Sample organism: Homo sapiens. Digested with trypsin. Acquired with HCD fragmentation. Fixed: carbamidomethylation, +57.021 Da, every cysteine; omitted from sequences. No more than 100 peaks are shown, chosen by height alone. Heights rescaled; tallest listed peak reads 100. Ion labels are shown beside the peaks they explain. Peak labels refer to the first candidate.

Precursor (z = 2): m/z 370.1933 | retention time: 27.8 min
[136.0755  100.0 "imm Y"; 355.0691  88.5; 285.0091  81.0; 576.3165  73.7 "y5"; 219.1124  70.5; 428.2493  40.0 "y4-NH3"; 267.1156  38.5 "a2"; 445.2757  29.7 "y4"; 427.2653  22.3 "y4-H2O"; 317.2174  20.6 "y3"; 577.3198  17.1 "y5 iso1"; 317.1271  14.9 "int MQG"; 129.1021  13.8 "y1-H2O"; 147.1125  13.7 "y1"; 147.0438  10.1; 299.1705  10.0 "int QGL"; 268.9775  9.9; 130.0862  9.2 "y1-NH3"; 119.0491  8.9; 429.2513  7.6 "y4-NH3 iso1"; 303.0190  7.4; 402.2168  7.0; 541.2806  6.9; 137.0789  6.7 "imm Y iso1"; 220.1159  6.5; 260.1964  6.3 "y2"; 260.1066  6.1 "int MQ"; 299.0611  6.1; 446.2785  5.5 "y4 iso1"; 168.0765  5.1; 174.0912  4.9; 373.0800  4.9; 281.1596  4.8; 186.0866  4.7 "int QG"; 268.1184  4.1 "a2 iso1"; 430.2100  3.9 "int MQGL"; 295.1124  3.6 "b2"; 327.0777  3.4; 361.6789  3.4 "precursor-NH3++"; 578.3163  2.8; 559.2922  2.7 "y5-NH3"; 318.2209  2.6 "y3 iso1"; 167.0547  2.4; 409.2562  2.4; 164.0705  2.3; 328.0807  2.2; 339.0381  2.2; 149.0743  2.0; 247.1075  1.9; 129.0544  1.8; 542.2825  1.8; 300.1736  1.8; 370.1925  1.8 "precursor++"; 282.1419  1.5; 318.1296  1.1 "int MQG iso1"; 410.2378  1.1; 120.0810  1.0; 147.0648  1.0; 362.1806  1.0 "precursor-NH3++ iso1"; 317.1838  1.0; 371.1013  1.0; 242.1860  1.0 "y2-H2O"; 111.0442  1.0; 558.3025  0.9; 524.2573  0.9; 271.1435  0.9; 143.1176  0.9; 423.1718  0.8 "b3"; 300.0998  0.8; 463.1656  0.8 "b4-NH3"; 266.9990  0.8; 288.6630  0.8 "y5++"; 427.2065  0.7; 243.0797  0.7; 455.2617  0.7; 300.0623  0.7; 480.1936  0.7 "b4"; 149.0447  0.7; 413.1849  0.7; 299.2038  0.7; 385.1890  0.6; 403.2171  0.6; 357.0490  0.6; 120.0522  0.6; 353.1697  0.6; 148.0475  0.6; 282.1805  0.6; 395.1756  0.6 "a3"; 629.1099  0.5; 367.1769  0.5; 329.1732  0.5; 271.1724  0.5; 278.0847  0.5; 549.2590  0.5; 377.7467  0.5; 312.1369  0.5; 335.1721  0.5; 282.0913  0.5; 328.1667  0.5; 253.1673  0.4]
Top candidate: YMQGLK
Confidence: very strong
Elemental formula: C33H54N8O9S; Theoretical neutral mass: 738.3734 Da; Precursor error: -1.9 ppm; Share of listed intensity explained: 55%; Stretches of unproven order: none